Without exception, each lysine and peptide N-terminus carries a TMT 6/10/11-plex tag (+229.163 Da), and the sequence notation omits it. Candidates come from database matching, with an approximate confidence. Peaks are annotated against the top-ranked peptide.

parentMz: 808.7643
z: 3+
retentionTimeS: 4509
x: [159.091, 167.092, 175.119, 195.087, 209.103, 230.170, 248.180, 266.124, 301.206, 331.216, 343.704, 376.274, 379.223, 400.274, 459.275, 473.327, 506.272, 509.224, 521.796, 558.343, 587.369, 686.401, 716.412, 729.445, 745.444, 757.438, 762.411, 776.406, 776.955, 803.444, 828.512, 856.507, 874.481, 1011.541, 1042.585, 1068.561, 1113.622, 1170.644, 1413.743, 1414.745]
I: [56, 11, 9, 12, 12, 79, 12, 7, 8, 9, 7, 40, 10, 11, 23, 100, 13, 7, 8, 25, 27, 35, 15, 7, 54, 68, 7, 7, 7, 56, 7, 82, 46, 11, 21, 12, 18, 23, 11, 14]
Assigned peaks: {"376.274": "y1+", "473.327": "y2+", "587.369": "y3+", "716.412": "y4+", "803.444": "y5+", "874.481": "y6+", "1011.541": "y7+", "506.272": "y7++", "1068.561": "y8+", "331.216": "b1+", "459.275": "b2+", "558.343": "b3+", "686.401": "b4+", "757.438": "b5+", "856.507": "b6+", "1042.585": "b7+", "1113.622": "b8+", "1170.644": "b9+", "1413.743": "b11+", "729.445": "a5+", "828.512": "a6+", "167.092": "internal GH-CO", "195.087": "internal GH", "209.103": "internal HA", "266.124": "internal GHA", "159.091": "immonium W", "230.170": "whole tag", "1414.745": "b11+ isotope"}
Best match: TQVQAVWAGWGHASENPK [99%]
Modified residues: only the fixed ones
Bond coverage: 17 of 17
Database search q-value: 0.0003
Order not fixed by the main ion series: none

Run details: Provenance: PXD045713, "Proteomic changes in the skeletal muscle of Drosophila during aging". In terms of species, the sample is from Drosophila melanogaster. Sample details: run type: fraction series; strain: w1118; material: thorax (skeletal muscle), male; mixed conditions: age 1 week and 8 weeks; fraction: 3. Digestion: trypsin. Mass spectrometer Orbitrap Fusion, fragmentation HCD.